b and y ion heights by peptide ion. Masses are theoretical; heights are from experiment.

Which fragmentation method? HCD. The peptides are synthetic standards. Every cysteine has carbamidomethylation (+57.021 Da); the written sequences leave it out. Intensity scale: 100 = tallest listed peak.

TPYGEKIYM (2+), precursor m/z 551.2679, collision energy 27
150.058 24 y1
199.108 21 b2
313.122 33 y2
362.171 9 b3
395.211 1 b7++
419.193 2 b4
452.218 9 y7++
476.742 14 b8++
500.744 100 y8++
548.235 5 b5
554.301 4 y4
676.330 11 b6
683.343 4 y5
740.365 31 y6
789.414 26 b7
903.428 38 y7
952.477 14 b8
1000.481 5 y8

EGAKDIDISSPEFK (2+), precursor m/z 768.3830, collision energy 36
147.113 29 y1
187.071 14 b2
258.108 4 b3
294.181 86 y2
386.203 5 b4
423.224 7 y3
501.230 19 b5
520.277 100 y4
607.309 27 y5
614.314 12 b6
639.832 9 y11++
694.341 40 y6
703.862 3 y13++
729.341 16 b7
807.425 24 y7
842.425 5 b8
922.452 39 y8
929.457 3 b9
1016.490 5 b10
1035.536 21 y9
1150.563 33 y10
1242.585 3 b12
1278.658 4 y11

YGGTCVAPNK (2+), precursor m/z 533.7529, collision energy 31
147.113 30 y1
221.092 43 b2
261.156 15 y2
278.114 16 b3
344.676 10 y6++
358.208 100 y3
429.246 57 y4
528.314 14 y5
688.345 41 y6
789.392 17 y7
846.414 49 y8
903.435 89 y9

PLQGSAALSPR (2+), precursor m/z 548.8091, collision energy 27
175.119 3 y1
211.144 58 b2
272.172 8 y2
339.203 48 b3
359.204 21 y3
396.224 6 b4
443.741 22 y9++
472.288 13 y4
483.256 5 b5
500.283 13 y10++
543.325 16 y5
554.293 4 b6
614.362 18 y6
625.330 4 b7
701.394 17 y7
738.414 7 b8
758.416 84 y8
825.446 3 b9
886.474 100 y9
999.558 18 y10

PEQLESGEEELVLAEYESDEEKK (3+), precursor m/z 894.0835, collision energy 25
147.113 8 y1
227.103 55 b2
275.208 15 y2
355.161 68 b3
404.250 7 y3
468.245 33 b4
514.233 7 y8++
533.293 11 y4
578.754 6 y9++
597.288 49 b5
614.272 17 y10++
648.320 7 y5
670.814 92 y11++
684.320 15 b6
720.349 15 y12++
735.352 25 y6
741.341 3 b7
776.891 5 y13++
841.412 7 y14++
864.395 29 y7
870.384 11 b8
905.933 8 y15++
970.455 11 y16++
998.965 22 y17++
1027.458 42 y8
1042.481 57 y18++
1107.003 52 y19++
1128.469 49 b10
1156.500 43 y9
1163.545 44 y20++
1227.538 100 y10
1227.574 100 y21++
1241.553 41 b11
1292.095 9 y22++
1340.622 74 y11
1439.690 15 y12
1453.706 5 b13